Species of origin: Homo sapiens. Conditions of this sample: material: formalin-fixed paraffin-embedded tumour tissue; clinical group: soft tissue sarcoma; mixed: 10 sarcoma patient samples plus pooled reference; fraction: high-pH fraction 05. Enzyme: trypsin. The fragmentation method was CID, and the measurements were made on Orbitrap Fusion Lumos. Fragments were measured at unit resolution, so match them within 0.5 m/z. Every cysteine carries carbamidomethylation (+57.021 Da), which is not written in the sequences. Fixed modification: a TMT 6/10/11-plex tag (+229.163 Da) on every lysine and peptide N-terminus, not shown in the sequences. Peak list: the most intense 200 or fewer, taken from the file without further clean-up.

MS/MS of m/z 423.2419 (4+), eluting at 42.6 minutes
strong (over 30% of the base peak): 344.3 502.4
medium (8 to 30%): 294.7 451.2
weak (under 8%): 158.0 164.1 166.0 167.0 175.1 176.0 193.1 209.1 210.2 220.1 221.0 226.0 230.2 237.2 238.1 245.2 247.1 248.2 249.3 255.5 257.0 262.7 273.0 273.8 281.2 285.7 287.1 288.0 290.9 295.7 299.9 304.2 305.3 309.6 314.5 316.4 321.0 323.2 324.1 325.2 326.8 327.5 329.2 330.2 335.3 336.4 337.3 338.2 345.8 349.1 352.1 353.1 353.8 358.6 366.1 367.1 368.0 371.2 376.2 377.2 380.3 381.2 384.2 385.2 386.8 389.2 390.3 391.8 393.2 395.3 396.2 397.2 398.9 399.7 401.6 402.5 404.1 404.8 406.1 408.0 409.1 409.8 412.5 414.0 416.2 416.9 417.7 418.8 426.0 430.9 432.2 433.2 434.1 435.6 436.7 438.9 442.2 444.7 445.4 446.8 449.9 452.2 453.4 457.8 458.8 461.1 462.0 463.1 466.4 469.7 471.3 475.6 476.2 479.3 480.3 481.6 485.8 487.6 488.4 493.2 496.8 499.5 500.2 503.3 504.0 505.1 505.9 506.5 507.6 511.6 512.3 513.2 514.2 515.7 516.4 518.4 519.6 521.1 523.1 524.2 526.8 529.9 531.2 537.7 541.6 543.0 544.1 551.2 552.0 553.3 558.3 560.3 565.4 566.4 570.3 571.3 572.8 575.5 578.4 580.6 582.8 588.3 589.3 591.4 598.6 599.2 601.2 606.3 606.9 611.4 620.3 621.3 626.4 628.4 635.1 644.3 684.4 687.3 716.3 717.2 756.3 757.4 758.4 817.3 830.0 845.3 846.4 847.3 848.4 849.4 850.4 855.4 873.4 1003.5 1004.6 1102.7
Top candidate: SRDVVDEVSVSLR, probability 90%
Mods: only the fixed ones
Precursor mass error: +7.4 ppm
Matched intensity: 83%
Bonds covered: 4 of 12
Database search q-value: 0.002
Organism: Homo sapiens
Neutral mass: 1688.938 Da
Identified fragments: 237.2 b2(2+); 294.7 b3(2+); 344.3 b4(2+); 451.2 b6(2+); 502.4 y9(2+); 552.0 y10(2+)